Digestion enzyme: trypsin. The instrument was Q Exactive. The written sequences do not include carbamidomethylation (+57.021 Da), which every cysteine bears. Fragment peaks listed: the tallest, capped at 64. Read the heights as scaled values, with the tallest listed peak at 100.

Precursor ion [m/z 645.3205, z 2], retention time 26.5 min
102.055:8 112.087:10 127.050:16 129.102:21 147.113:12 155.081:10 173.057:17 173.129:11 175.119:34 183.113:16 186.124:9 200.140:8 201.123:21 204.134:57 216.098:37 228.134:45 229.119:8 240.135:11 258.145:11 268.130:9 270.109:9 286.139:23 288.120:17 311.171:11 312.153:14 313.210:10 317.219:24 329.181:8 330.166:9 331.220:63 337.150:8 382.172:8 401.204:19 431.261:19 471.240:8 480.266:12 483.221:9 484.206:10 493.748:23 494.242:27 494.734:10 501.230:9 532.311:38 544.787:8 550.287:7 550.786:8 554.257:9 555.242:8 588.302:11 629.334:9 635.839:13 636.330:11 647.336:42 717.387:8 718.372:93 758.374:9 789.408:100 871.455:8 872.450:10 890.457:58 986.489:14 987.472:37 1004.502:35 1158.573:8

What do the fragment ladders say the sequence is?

The precursor, m/z 645.3205 with charge state 2+, has neutral mass 1288.626 Da.

We read the y series from the C-terminus, starting from water plus a proton (19.018):
y1 147.113: +128.095 = K
y2 204.134: +57.021 = G
y3 317.219: +113.085 = L/I
y4 431.261: +114.042 = N
y5 532.311: +101.050 = T
y6 647.336: +115.025 = a mass that would fit D
y7 718.372: +71.036 = A
y8 789.408: +71.036 = A
y9 890.457: +101.049 = T
y10 1004.502: +114.045 = N
MH+ exceeds the last y ion by 285.13, corresponding to maybe E + R, or V + W; order not shown

b series read N-terminus first; origin at a proton (1.007):
b2 173.057: +172.050 = maybe D + G; order not shown
b3 286.139: +113.082 = L/I
b5 501.230: +215.091 = maybe N + T, or Q + S; order not shown

What the steps support is (172.050 Da)LNTAA(115.025 Da)TNLGK; they leave the rest open. Mass does not tell L from I, so L stands for either.

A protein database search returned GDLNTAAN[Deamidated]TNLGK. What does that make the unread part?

GD weighs 172.048, for the gap of 172.050.
N[Deamidated] weighs 115.027, for the gap of 115.025.
Peptide mass: 1288.626 Da (calculated).

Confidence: high
Interpreted peaks:
ion	m/z
y8	789.41
y7	718.37
y9	890.46
y2	204.13
int(LN)	228.13
y6	647.34
y5	532.31
int(NT)	216.10
y10-NH3	987.47
y10	1004.50
y10-NH3(2+)	494.24
y3	317.22
b3	286.14
y10-H2O(2+)	493.75
y1-H2O	129.10
int(DL-CO)	201.12
y4	431.26
int(AN[Deamidated]T)	288.12
b2	173.06
y10-H2O	986.49
y1	147.11
int(LNT-H2O)	311.17
a3	258.15
b5-NH3	484.21
y9-H2O	872.45
int(AN[Deamidated]T-H2O)	270.11
b3-H2O	268.13
y2-H2O	186.12
b5	501.23
b6-H2O	554.26
b5-H2O	483.22
y11-NH3(2+)	550.79
int(LNT)	329.18
int(DL)	229.12
b6-NH3	555.24
b4-H2O	382.17
int(LN-CO)	200.14
y11-H2O(2+)	550.29